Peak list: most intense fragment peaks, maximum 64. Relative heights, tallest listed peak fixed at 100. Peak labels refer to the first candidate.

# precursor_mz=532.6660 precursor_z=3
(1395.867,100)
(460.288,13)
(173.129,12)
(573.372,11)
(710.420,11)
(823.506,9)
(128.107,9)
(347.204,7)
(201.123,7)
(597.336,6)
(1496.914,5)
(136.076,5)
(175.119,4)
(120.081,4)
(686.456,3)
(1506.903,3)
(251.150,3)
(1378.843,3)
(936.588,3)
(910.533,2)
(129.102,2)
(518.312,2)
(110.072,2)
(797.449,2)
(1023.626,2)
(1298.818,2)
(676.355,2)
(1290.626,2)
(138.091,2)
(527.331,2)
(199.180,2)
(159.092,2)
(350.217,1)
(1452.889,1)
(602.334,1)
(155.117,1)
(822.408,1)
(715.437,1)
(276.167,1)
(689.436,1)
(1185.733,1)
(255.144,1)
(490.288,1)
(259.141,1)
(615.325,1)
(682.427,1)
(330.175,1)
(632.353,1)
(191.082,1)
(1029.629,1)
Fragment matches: y12 = 1395.867; y4 = 460.288; a2 = 173.129; y5 = 573.372; internal-PIRTEI = 710.420; y3 = 347.204; b2 = 201.123; internal-PIRTE = 597.336; y13 = 1496.914; y1 = 175.119; y6 = 686.456; y12-NH3 = 1378.843; b8 = 910.533; b7 = 797.449; b9 = 1023.626; y11 = 1298.818; y2 = 276.167; y12-H2O²⁺ = 689.436; y10 = 1185.733; y2-NH3 = 259.141; y3-NH3 = 330.175; y9 = 1029.629
Best match: VTPIRTEIIILATR
Posterior probability: 99%
PTMs: none; Calculated mass: 1594.9770 Da; Error: -0.5 ppm; Protein match: 40S ribosomal protein S3 (NEMVEDRAFT_v1g158071, A7RFX1); Observed mass: 1594.976 Da; Order taken from the database: T6-E7

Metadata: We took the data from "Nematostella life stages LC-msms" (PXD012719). The sample originates from Nematostella vectensis. The sample was digested using trypsin. Which instrument? Q Exactive. Multiply charged fragments may be listed at their singly charged m/z, since the data were charge-deconvoluted.